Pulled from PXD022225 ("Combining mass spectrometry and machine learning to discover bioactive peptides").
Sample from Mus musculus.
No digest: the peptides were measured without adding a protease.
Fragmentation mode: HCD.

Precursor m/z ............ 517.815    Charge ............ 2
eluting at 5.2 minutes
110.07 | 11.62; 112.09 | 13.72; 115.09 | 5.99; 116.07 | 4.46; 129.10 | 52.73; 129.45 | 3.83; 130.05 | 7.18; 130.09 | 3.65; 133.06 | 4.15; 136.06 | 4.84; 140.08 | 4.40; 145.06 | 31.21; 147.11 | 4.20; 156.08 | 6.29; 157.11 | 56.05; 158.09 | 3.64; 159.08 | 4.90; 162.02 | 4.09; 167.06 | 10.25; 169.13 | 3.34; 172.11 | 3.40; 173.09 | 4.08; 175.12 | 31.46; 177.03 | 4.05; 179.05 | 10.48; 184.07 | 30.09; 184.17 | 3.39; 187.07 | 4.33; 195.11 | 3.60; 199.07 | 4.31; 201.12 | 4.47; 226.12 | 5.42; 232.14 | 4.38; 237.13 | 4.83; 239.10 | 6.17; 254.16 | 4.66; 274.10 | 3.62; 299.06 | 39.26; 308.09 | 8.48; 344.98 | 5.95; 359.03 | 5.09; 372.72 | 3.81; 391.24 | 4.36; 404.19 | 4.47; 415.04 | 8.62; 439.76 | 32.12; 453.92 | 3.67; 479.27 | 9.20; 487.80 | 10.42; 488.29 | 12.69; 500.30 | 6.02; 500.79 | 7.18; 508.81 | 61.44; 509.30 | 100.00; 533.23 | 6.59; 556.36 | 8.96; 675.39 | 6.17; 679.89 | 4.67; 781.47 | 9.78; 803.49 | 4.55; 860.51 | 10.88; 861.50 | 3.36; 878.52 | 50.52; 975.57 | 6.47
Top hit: RPPQPVKGR
Probability: 99%
Mods: none
Elemental formula: C45H79N17O11
Matched intensity: 53%
Order not fixed by the main ion series: P3-Q4, P5-V6
Ion assignments: 112.09 Imm-R-NH3, 157.11 y1-H2O, 158.09 y1-NH3, 175.12 y1, 195.11 int PP, 226.12 int PQ, 232.14 y2, 237.13 b2-NH3, 254.16 b2, 391.24 y7(2+), 439.76 y8(2+), 479.27 b4, 508.81 p-H2O(2+), 509.30 p-NH3(2+), 556.36 y5, 675.39 b6, 781.47 y7, 803.49 b7, 860.51 b8, 861.50 y8-NH3, 878.52 y8